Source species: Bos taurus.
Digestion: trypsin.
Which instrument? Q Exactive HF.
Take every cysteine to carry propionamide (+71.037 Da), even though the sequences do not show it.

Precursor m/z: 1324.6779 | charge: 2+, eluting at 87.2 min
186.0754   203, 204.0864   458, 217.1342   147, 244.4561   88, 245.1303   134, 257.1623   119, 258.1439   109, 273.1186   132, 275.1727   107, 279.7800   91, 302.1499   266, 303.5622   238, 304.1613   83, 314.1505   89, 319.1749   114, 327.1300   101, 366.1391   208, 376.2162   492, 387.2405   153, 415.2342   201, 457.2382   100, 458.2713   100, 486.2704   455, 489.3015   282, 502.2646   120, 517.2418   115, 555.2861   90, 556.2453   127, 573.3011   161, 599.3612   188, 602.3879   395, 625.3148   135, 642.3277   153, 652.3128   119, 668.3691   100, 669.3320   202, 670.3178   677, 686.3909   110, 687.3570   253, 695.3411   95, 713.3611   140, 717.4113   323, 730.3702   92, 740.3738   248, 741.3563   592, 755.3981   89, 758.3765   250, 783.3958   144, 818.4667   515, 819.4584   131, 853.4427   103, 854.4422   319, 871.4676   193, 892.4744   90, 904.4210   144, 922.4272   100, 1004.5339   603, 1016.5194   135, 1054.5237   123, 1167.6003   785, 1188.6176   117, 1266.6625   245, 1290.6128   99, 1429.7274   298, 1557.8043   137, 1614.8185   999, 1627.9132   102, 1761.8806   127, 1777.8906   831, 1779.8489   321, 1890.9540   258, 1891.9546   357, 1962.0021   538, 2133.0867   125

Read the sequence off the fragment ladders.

Since the precursor at m/z 1324.6779 has charge 2+, its neutral mass is 2647.341 Da.

y series, C-terminal residue first, counted from water plus a proton (19.018):
y2 275.1727: +256.1549 = perhaps K + Q (order unknown)
y3 376.2162: +101.0435 = T
y4 489.3015: +113.0853 = L/I
y5 602.3879: +113.0864 = L/I
y6 717.4113: +115.0234 = D
y7 818.4667: +101.0554 = T
y8 1004.5339: +186.0672 = W
y9 1167.6003: +163.0664 = Y
y10 1266.6625: +99.0622 = V
y11 1429.7274: +163.0649 = Y
y12 1557.8043: +128.0769 = Q
y13 1614.8185: +57.0142 = G
y14 1777.8906: +163.0721 = Y
y16 1962.0021: +184.1115 = perhaps A + L/I (order unknown)
Whole peptide (MH+) minus the last y ion: 686.35 = residues left unassigned

Reading the b ions from the N-terminus, with a proton (1.007) as the start:
b? 273.1186: +272.1113 = residues left unassigned
b? 517.2418: +244.1232 = perhaps F + P, or L/I + M (order unknown)
b? 687.3570: +170.1152 = perhaps A + V, or G + L/I (order unknown)
b? 758.3765: +71.0195 = A
b? 871.4676: +113.0911 = L/I

What the steps support is <gap 272.1113><gap 244.1232><gap 170.1152>ALYGQYVYWTDLLT<gap 256.1549>; they leave the rest open. Each L may be isoleucine.

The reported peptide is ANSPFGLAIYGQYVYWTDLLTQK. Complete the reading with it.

272.1113 Da is ANS, whose residues add up to 272.112.
244.1232 Da is PF, whose residues add up to 244.121.
170.1152 Da is GL, whose residues add up to 170.106.
256.1549 Da is QK, whose residues add up to 256.154.
Total: 2647.332 Da calculated, 2647.341 Da from the precursor.

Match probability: 0.99
Fragment assignments: {"217.13": "int(PF-CO)", "245.13": "int(PF)", "257.16": "y2-H2O", "258.14": "y2-NH3", "273.12": "b3", "275.17": "y2", "302.15": "int(PFG)", "376.22": "y3", "415.23": "int(PFGL)", "486.27": "int(PFGLA)", "489.30": "y4", "517.24": "b5", "556.25": "b6-H2O", "602.39": "y5", "669.33": "b7-H2O", "670.32": "b7-NH3", "687.36": "b7", "717.41": "y6", "740.37": "b8-H2O", "741.36": "b8-NH3", "758.38": "b8", "818.47": "y7", "853.44": "b9-H2O", "854.44": "b9-NH3", "871.47": "b9", "1004.53": "y8", "1016.52": "b10-H2O", "1167.60": "y9", "1188.62": "y20^2", "1266.66": "y10", "1429.73": "y11", "1557.80": "y12", "1614.82": "y13", "1777.89": "y14", "1890.95": "y15", "1891.95": "y15+i", "1962.00": "y16"}